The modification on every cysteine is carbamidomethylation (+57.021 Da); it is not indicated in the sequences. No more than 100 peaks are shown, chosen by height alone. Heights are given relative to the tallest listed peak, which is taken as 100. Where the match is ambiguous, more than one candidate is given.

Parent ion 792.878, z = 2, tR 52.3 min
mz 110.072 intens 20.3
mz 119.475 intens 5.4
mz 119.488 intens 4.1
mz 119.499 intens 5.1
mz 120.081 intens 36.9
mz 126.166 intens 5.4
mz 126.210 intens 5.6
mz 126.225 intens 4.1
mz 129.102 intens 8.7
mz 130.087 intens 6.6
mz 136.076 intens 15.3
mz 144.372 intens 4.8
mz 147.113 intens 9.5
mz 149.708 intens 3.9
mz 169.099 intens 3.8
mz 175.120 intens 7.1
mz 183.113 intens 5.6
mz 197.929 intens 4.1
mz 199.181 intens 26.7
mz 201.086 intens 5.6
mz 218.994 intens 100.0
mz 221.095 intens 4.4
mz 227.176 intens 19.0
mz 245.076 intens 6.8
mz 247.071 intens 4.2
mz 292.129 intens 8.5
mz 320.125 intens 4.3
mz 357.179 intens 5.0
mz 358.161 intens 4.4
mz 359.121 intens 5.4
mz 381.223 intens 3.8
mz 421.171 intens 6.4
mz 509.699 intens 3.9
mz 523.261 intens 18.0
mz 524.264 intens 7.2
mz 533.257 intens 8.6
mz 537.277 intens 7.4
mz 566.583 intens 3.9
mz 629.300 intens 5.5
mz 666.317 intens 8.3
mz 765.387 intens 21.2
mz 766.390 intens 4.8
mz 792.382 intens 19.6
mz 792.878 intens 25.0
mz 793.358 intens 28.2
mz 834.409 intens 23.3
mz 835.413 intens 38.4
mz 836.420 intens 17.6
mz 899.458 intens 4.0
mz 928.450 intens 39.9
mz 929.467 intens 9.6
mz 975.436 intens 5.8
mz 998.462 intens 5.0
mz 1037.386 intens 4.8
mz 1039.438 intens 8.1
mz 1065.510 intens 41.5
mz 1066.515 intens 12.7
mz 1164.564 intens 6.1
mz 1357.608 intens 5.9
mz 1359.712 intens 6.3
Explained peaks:
175.120 y1 +R
537.277 y5
666.317 y6 +E
765.387 y7 +V
928.450 y8 +Y
1065.510 y9 +H
533.257 y9²⁺
1164.564 y10 +V
221.095 b2 +YG
292.129 b3 +A
421.171 b4 +E
792.878 precursor²⁺
357.179 internal GAEV
110.072 imm H
120.081 imm F
136.076 imm Y
766.390 y7 isotope
1066.515 y9 isotope
Proposed peptides:
1. YGAEVHYVEASFGR (prob. 99%)
PTMs: none; Share of listed intensity explained: 37%; Cleavages seen: 9 of 13

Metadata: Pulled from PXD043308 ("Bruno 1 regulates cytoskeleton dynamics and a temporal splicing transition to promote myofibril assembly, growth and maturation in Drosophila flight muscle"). The specimen is from Drosophila melanogaster. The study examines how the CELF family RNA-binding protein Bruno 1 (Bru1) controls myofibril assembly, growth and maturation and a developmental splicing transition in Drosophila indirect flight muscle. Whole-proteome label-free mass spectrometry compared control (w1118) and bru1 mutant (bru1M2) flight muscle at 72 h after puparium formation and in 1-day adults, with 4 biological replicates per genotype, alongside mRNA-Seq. The sample: material: flight muscle. Protein digestion was performed with trypsin. The spectra come from Q Exactive HF, and fragmentation was by HCD.